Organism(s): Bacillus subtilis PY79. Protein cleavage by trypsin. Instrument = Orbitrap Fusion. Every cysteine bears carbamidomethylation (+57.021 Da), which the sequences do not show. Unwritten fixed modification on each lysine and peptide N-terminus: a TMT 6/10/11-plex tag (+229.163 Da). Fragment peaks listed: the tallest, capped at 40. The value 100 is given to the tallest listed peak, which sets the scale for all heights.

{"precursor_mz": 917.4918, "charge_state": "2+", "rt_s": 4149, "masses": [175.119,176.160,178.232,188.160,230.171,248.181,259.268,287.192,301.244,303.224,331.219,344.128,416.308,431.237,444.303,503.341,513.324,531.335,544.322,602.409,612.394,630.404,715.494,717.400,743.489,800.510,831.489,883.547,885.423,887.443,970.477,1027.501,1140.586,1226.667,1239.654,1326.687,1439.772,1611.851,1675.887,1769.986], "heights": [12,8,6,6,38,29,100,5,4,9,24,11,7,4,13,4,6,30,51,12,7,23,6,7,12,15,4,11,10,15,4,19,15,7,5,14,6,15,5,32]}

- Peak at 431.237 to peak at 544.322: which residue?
  Difference 113.085, in line with leucine or isoleucine (L/I) (residue mass 113.084).

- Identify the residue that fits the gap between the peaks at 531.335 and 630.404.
  A residue mass of 99.068, that of valine (V), matches the observed gap of 99.069.

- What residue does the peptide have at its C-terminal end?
  Arginine, written R.

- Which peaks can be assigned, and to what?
  175.119 y1 +R; 431.237 y4 +GQA; 544.322 y5 +L; 887.443 y8 +PMD; 331.219 b1 +T; 444.303 b2 +I; 531.335 b3 +S; 630.404 b4 +V; 743.489 b5 +I; 800.510 b6 +G; 970.477 y9-CH4SO; 1027.501 y10-CH4SO; 1140.586 y11-CH4SO; 1239.654 y12-CH4SO; 1326.687 y13-CH4SO; 1439.772 y14-CH4SO; 513.324 b3-H2O; 612.394 b4-H2O; 883.547 b7-CH4SO; 1226.667 b10-CH4SO; 303.224 a1; 416.308 a2; 503.341 a3; 602.409 a4; 715.494 a5; 344.128 int. PMD; 230.171 whole tag

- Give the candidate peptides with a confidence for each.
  {"TISVIGM[+15.9949]PMDLGQAR": 0.95}

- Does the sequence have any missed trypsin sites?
  It has none.